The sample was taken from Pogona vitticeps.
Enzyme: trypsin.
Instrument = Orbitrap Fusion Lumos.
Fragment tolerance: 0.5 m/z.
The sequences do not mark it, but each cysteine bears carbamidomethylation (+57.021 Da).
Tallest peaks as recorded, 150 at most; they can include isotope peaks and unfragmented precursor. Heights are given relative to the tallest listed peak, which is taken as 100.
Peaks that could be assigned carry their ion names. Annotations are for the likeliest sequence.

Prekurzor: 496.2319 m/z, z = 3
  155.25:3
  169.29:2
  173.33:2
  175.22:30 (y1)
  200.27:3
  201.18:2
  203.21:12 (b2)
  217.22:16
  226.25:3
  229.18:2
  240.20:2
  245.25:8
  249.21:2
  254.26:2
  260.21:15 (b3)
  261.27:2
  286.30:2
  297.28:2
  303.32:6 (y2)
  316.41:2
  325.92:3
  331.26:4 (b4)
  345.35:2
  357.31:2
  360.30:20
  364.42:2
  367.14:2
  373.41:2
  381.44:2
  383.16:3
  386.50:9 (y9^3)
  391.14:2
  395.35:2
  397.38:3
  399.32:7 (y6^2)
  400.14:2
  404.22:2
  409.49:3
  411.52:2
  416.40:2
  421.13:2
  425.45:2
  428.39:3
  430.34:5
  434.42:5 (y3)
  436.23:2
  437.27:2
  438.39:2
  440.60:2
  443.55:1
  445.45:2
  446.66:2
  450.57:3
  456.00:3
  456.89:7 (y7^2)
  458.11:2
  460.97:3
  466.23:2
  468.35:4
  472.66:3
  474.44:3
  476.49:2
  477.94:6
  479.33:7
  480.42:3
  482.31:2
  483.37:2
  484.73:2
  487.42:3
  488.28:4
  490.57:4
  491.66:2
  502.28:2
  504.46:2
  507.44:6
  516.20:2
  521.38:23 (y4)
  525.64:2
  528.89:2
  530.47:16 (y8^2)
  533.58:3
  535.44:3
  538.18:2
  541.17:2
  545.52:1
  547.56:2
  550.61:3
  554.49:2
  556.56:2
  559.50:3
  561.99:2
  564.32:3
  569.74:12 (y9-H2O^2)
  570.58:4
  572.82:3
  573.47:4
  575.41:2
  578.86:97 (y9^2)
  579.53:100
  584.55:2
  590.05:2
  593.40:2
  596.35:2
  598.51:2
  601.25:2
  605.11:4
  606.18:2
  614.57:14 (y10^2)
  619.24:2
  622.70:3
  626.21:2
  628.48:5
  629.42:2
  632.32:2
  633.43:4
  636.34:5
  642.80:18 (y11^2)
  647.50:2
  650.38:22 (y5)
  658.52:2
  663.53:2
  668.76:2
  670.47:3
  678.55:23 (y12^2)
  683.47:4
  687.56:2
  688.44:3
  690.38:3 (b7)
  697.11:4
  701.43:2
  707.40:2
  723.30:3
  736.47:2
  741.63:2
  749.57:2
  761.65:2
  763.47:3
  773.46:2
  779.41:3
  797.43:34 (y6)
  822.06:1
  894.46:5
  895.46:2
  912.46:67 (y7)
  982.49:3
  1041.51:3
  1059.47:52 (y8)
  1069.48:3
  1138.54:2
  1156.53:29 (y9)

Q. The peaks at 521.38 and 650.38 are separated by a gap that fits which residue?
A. The interval measures 129.00 and matches glutamate (E), residue mass 129.04.

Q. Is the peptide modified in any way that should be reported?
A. No modifications to list.

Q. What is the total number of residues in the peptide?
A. Peptide length = 13 residues.

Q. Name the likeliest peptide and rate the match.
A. {"MAGAPFDFESMKR": "99%"}

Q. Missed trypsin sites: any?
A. 1, on the C-terminal side of K12.

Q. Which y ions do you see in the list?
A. y1, y2, y3, y4, y5, y6, y7, y8, y9, y10, y11 and y12.

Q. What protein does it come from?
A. Rab GDP dissociation inhibitor (GDI1, A0A6J0TM46), residues 424 to 436.

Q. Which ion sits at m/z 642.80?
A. That's y11^2 at m/z 642.80, in other words the last 11 residues (GAPFDFESMKR), charge 2+.